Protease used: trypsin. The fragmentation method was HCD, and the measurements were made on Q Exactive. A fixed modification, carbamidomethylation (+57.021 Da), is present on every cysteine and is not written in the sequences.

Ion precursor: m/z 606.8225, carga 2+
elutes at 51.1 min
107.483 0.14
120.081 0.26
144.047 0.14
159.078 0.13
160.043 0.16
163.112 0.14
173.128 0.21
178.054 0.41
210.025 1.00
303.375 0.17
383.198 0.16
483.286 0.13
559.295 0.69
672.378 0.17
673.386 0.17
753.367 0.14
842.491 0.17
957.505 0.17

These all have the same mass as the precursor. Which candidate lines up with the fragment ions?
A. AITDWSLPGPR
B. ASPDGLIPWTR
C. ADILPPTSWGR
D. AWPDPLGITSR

Answer B: ASPDGLIPWTR.

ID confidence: confident
Labelled peaks: 159.078 b2, 559.295 y4, 672.378 y5, 842.491 y7, 957.505 y8